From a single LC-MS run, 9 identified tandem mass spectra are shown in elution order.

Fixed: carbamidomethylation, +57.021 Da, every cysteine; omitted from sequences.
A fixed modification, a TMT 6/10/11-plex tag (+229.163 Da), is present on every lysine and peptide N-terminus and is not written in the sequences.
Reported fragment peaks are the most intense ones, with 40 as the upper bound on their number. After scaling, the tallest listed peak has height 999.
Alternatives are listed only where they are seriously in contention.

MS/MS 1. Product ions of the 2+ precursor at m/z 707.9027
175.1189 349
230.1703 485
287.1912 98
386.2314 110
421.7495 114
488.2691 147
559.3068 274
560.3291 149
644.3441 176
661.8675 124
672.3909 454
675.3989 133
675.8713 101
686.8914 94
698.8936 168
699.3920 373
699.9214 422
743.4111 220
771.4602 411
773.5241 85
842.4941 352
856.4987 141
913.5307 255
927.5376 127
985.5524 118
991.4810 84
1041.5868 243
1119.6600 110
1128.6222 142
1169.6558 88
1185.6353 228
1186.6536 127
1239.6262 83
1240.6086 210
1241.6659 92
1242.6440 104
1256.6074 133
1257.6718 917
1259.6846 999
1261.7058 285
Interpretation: GSNALVAAQQAR
Confidence: almost certain
Precursor error: +1.2 ppm
Bonds covered: 10 of 11
Termini: one end was not made by the enzyme
Peak labels:
  230.1703 intact tag
  672.3909 b5
  771.4602 b6
  699.3920 p-NH3^2+
  842.4941 b7
  175.1189 y1
  559.3068 b4
  913.5307 b8
  1041.5868 b9
  743.4111 y7
  644.3441 y6
  698.8936 p-H2O^2+
  488.2691 b3
  1128.6222 y11
  856.4987 y8
  927.5376 y9
  287.1912 b1
  1169.6558 b10

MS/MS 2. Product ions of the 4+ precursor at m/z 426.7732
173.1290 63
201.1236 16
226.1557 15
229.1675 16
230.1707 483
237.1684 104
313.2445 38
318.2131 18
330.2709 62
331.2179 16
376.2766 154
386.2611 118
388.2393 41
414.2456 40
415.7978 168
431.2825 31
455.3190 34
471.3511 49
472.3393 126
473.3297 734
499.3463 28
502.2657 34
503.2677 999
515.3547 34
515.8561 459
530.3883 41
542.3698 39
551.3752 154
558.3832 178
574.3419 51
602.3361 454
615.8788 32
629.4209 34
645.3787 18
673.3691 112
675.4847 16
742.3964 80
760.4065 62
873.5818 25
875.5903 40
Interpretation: TGDVASLKPK via the M+1 peak
Confidence: almost certain
Bonds covered: 9 of 9
Peak labels:
  503.2677 b3
  473.3297 y2
  230.1707 intact tag
  515.8561 y5^2+
  602.3361 b4
  558.3832 int. SLK
  415.7978 y3^2+
  551.3752 y6^2+
  376.2766 y1
  472.3393 y4^2+
  673.3691 b5
  237.1684 y2^2+
  742.3964 b6-H2O
  173.1290 int. SL-CO
  760.4065 b6
  574.3419 a4
  471.3511 int. LK
  388.2393 b2
  542.3698 y6-H2O^2+
  455.3190 y2-H2O
  629.4209 int. ASLK
  615.8788 b8^2+
  645.3787 a5
  201.1236 int. SL
  331.2179 b1

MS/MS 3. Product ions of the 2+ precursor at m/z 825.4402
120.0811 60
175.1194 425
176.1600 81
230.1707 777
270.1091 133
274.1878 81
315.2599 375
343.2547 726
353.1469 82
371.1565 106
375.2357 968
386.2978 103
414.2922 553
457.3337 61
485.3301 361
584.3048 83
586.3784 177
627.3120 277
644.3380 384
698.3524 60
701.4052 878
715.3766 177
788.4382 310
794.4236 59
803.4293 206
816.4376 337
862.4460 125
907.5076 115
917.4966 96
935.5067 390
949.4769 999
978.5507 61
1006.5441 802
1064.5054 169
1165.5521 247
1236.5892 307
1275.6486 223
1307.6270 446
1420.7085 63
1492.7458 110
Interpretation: LAATDSFAPGDTVR
Confidence: almost certain
Precursor error: +2.1 ppm
Bonds covered: 11 of 13
Termini: one end was not made by the enzyme
Peak labels:
  949.4769 y9
  375.2357 y3
  701.4052 b5
  1006.5441 b8
  230.1707 intact tag
  343.2547 b1
  414.2922 b2
  1307.6270 y13
  175.1194 y1
  935.5067 b7
  644.3380 y6
  315.2599 a1
  485.3301 b3
  816.4376 p-H2O^2+
  788.4382 b6
  1236.5892 y12
  627.3120 y6-NH3
  1165.5521 y11
  1275.6486 b11
  586.3784 b4
  715.3766 y7
  1064.5054 y10
  270.1091 int. PGD
  862.4460 y8
  907.5076 a7
  371.1565 int. PGDT
  386.2978 a2
  917.4966 b7-H2O
  274.1878 y2
  457.3337 a3
  978.5507 a8
  120.0811 immonium F
  698.3524 y7-NH3

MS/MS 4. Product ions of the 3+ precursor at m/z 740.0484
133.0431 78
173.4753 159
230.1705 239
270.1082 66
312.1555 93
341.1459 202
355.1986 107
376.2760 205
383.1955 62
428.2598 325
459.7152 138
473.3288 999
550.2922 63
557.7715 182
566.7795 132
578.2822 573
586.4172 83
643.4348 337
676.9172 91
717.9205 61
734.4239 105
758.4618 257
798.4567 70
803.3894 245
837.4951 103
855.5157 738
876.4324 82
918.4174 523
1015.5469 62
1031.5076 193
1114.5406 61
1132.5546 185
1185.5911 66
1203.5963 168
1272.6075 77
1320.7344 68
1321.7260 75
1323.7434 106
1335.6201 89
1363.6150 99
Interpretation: SCTPQDLTACPN(deam)GLPK
Confidence: almost certain
Precursor error: +2.6 ppm
Bonds covered: 12 of 15
Protein's organism: Chlamydomonas reinhardtii
Peak labels:
  473.3288 y2
  855.5157 y6
  578.2822 b3
  918.4174 b6
  643.4348 y4
  428.2598 y6^2+
  758.4618 y5
  803.3894 b5
  230.1705 intact tag
  376.2760 y1
  341.1459 int. PQD
  1031.5076 b7
  1132.5546 b8
  1203.5963 b9
  1363.6150 b10
  1335.6201 a10
  586.4172 y3
  133.0431 immonium C(cam)
  270.1082 int. PN(deam)G
  1185.5911 b9-H2O
  550.2922 a3
  383.1955 int. PN(deam)GL
  1015.5469 y7
  1114.5406 b8-H2O

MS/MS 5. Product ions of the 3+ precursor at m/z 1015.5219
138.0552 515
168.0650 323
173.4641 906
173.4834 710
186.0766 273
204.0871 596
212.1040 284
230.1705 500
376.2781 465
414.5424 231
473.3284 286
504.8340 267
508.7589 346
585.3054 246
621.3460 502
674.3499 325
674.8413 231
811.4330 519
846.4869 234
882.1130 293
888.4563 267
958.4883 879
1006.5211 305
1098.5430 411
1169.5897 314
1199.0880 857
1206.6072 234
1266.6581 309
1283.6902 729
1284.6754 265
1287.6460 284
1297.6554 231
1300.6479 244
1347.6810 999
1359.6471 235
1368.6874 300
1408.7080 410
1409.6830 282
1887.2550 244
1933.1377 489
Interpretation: AGPGGGAGGFGPGGAAGGTLPEQM(ox)DNLQK via the M+1 peak
Confidence: highly likely
Bonds covered: 8 of 28
Protein's organism: Chlamydomonas reinhardtii
Peak labels:
  1347.6810 y9
  958.4883 b10
  1283.6902 y9-CH4SO
  811.4330 b9
  230.1705 intact tag
  376.2781 y1
  674.3499 y9^2+
  1169.5897 b13
  1006.5211 y18-NH3^2+
  1368.6874 b16
  212.1040 int. GPG
  846.4869 y5
  1297.6554 b15

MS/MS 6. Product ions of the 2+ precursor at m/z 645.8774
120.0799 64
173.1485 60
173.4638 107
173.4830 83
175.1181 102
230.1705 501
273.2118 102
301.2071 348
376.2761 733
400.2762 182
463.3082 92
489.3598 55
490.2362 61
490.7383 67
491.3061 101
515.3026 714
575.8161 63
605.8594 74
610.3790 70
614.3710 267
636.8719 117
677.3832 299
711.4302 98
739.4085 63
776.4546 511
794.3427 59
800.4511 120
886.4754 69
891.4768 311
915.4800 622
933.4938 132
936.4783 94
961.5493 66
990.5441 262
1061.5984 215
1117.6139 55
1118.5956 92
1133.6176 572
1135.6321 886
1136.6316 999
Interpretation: AVDVWDK
Confidence: almost certain
Precursor error: +1.3 ppm
Bonds covered: 6 of 6
Termini: one end was not made by the enzyme
Peak labels:
  376.2761 y1
  515.3026 b3
  915.4800 b6
  776.4546 y4
  230.1705 intact tag
  301.2071 b1
  891.4768 y5
  677.3832 y3
  614.3710 b4
  990.5441 y6
  400.2762 b2
  800.4511 b5
  636.8719 p-H2O^2+
  273.2118 a1
  491.3061 y2

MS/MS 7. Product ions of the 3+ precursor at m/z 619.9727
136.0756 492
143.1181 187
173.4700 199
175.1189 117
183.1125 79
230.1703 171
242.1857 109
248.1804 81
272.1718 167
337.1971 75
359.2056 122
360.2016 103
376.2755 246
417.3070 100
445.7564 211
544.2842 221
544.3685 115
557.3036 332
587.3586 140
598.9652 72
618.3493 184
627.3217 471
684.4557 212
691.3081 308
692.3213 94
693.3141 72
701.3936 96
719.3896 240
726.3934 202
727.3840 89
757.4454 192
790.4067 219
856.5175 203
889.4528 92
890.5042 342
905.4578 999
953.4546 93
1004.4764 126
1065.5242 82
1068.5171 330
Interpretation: LGW(diox)TADYVM(ox)ANSPR
Confidence: highly likely
Precursor error: +1.8 ppm
Bonds covered: 9 of 13
Protein's organism: Chlamydomonas reinhardtii
Peak labels:
  905.4578 b6
  136.0756 immonium Y
  627.3217 y6-CH4SO
  1068.5171 b7
  691.3081 y6
  719.3896 b4
  544.2842 y5
  726.3934 y7-CH4SO
  618.3493 b3
  230.1703 intact tag
  272.1718 y2
  1004.4764 y9-CH4SO
  359.2056 y3
  175.1189 y1
  701.3936 b4-H2O
  953.4546 y8
  889.4528 y8-CH4SO

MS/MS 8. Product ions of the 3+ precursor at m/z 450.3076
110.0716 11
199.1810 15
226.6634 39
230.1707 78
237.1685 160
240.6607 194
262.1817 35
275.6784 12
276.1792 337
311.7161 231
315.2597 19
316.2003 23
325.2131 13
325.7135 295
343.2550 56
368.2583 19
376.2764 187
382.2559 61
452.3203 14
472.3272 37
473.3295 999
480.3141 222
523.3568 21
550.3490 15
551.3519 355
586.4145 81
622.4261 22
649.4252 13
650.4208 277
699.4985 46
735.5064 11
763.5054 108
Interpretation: IHAVLLPK
Confidence: almost certain
Precursor error: +0.1 ppm
Bonds covered: 7 of 7
Termini: one end was not made by the enzyme
Peak labels:
  473.3295 y2
  551.3519 b3
  276.1792 b3^2+
  325.7135 b4^2+
  650.4208 b4
  480.3141 b2
  240.6607 b2^2+
  376.2764 y1
  237.1685 y2^2+
  763.5054 b5
  586.4145 y3
  230.1707 intact tag
  382.2559 b5^2+
  343.2550 b1
  699.4985 y4
  622.4261 a4
  523.3568 a3
  315.2597 a1
  452.3203 a2
  110.0716 immonium H
  735.5064 a5

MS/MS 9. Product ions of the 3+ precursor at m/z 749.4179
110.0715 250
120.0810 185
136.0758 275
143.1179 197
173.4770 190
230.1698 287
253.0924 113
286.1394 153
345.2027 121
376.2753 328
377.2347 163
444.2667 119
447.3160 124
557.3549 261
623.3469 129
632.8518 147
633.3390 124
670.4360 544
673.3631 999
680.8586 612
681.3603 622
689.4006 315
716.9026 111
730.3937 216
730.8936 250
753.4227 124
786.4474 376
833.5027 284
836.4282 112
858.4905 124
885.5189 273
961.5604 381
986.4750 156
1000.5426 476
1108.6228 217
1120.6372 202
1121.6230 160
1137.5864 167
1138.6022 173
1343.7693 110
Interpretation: DVLLYQFHDVLPGSSIGR via the M+1 peak
Confidence: highly likely
Bonds covered: 11 of 17
Protein's organism: Chlamydomonas reinhardtii
Peak labels:
  673.3631 y7
  681.3603 b9^2+ isotope
  680.8586 b9^2+
  670.4360 b4
  1000.5426 y10
  961.5604 b6
  786.4474 y8
  230.1698 intact tag
  833.5027 b5
  136.0758 immonium Y
  885.5189 y9
  557.3549 b3
  110.0715 immonium H
  730.8936 b10^2+ isotope
  1108.6228 b7
  730.3937 b10^2+
  120.0810 immonium F
  623.3469 b8^2+
  345.2027 b1
  444.2667 b2
  253.0924 int. HD
  836.4282 y15-NH3^2+

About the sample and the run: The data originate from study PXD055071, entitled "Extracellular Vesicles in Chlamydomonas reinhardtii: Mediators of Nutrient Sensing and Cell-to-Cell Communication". The sample was sourced from Chlamydomonas reinhardtii. Cells grown in TAP or nitrogen-free TAP under continuous light at 25 °C; extracellular vesicles isolated from culture medium and proteins analysed by LC-MS/MS on an Orbitrap Fusion. Digest: trypsin. The instrument in this experiment was Orbitrap Fusion; ions were fragmented by HCD.